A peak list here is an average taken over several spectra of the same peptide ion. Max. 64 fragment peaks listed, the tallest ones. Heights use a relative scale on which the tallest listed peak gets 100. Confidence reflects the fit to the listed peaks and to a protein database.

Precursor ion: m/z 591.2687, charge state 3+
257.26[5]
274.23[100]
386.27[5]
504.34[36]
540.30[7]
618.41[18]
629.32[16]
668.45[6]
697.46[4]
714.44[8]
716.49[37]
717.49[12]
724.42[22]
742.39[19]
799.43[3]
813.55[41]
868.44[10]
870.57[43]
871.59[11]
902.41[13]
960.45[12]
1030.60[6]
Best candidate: SDDHSSLC[Carbamidomethyl]GPVIDDVR (high)
Mods: carbamidomethylation on C8; Formula: C71H114N22O29S; Bond coverage: 8 of 15
Identified fragments: y2-NH3 (257.26) | y2 (274.23) | y4 (504.34) | b6 (629.32) | a7 (714.44) | y6 (716.49) | y6 M+1 (717.49) | b7-H2O (724.42) | b7 (742.39) | b15^2 (799.43) | y7 (813.55) | y8 (870.57) | y8 M+1 (871.59) | b8 (902.41) | y9 (1030.60)

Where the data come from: The biological material was derived from Zea mays. These are HCD spectra. Fragment masses are of low resolution, good to about 0.5 m/z.